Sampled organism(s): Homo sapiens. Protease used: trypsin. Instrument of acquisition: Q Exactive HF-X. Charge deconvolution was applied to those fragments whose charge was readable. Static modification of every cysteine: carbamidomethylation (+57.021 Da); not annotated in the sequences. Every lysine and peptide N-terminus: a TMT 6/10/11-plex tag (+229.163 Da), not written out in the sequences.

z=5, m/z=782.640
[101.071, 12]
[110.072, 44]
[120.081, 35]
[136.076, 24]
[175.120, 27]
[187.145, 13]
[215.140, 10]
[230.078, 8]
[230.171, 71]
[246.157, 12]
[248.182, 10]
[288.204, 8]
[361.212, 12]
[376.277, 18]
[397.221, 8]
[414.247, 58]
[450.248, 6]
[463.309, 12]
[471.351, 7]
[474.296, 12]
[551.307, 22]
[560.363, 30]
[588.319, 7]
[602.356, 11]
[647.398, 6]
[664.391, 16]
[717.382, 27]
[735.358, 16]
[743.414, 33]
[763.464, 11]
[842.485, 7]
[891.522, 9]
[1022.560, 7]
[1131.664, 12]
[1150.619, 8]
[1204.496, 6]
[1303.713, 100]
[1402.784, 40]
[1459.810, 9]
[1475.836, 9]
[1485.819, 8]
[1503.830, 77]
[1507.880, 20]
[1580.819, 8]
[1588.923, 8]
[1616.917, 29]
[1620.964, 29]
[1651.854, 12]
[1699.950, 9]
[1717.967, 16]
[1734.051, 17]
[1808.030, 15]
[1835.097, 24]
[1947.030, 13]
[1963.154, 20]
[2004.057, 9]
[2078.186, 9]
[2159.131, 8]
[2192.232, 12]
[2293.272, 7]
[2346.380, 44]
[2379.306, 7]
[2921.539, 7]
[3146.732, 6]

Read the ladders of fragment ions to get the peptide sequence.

Precursor: m/z 782.640; charge: 5+; neutral mass: 3908.164 Da.

y ions: C-terminus first, starting mass water plus a proton (19.018):
y1 175.120: +156.102 = R
y2 246.157: +71.037 = A
y4 414.247: +168.090 = a gap, perhaps A + P
y5 551.307: +137.060 = H
y6 664.391: +113.084 = L/I
y7 763.464: +99.073 = V
y8 891.522: +128.058 = Q
y9 1022.560: +131.038 = M
y10 1150.619: +128.059 = Q
y11 1507.880: +357.261 = K(+229.16)
y12 1620.964: +113.084 = L/I
y13 1734.051: +113.087 = L/I
y14 1835.097: +101.046 = T
y? 1963.154: +128.057 = a gap, perhaps Q, or A + G
y? 2078.186: +115.032 = D
y? 2192.232: +114.046 = N
y? 2293.272: +101.040 = T
Subtract the last y ion from the whole peptide (MH+): 1615.90 = an open gap

With a proton (1.007) as the starting point, the b ladder from the N-terminus reads:
b1 361.212: +360.205 = M with the terminal +229.16
b2 474.296: +113.084 = L/I
b3 602.356: +128.060 = Q
b4 717.382: +115.026 = D
b6 1131.664: +414.282 = a gap, perhaps G + K(+229.16)
b8 1303.713: +172.049 = a gap, perhaps D + G
b9 1402.784: +99.071 = V
b10 1503.830: +101.046 = T
b11 1616.917: +113.087 = L/I
b12 1717.967: +101.050 = T
b14 1947.030: +229.063 = a gap, perhaps D + N
b15 2004.057: +57.027 = G
b? 3146.732: +1142.675 = an open gap

Between the cleavages of b 2004.057 and y 1835.097, by the precursor mass: 71.02 = A

From these steps alone: MLQD[414.282][172.049]VTLTNDGATLLKQMQVLH[168.090]AR. L = Leu or Ile.

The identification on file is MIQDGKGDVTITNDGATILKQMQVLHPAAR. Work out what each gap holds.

The gap of 414.282 is GK(+229.16), calculated 414.279.
The gap of 172.049 is GD, calculated 172.048.
The gap of 168.090 is PA, calculated 168.090.
Calculated mass 3908.158 Da; observed 3908.164 Da.

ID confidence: firm
Peak annotations:
m/z 175.120: y1
m/z 246.157: y2
m/z 414.247: y4
m/z 551.307: y5
m/z 664.391: y6
m/z 763.464: y7
m/z 891.522: y8
m/z 1022.560: y9
m/z 1150.619: y10
m/z 1507.880: y11
m/z 1620.964: y12
m/z 1734.051: y13
m/z 1835.097: y14
m/z 1963.154: y16
m/z 2078.186: y17
m/z 2192.232: y18
m/z 2293.272: y19
m/z 361.212: b1
m/z 474.296: b2
m/z 602.356: b3
m/z 717.382: b4
m/z 1131.664: b6
m/z 1303.713: b8
m/z 1402.784: b9
m/z 1503.830: b10
m/z 1616.917: b11
m/z 1717.967: b12
m/z 1947.030: b14
m/z 2004.057: b15
m/z 3146.732: b23
m/z 397.221: y4-NH3
m/z 1485.819: b10-H2O
m/z 743.414: b10-H2O^2+
m/z 1699.950: b12-H2O
m/z 2159.131: b17-NH3
m/z 1475.836: a10
m/z 1588.923: a11
m/z 187.145: internal-TI-CO
m/z 215.140: internal-TI
m/z 230.078: internal-ND
m/z 471.351: internal-LK
m/z 101.071: immonium Q
m/z 110.072: immonium H
m/z 230.171: cleaved tag